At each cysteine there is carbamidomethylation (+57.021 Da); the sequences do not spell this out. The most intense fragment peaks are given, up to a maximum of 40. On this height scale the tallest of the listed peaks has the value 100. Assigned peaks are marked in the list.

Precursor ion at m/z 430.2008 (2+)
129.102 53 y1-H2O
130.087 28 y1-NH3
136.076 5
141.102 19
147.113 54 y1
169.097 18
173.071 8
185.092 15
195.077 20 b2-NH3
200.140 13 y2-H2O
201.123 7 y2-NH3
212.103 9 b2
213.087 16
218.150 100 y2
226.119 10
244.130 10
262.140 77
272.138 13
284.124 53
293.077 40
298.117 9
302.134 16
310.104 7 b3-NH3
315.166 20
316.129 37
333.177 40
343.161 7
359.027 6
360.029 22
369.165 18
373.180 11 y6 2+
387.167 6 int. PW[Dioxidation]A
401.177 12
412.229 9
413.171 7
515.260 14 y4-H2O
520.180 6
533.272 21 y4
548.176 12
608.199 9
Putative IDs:
* NPDPW[Dioxidation]AK | highly likely
Modified residues: dioxidation on W5; Elemental formula: C38H54N10O13; Calculated mass: 858.3872 Da; Bonds covered: 5 of 6; Protein's organism: Homo sapiens

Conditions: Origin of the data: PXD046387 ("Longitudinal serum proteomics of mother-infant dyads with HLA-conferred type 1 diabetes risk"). This one is from Homo sapiens. Proteins were cut into peptides with trypsin. Acquired on Q Exactive HF with HCD.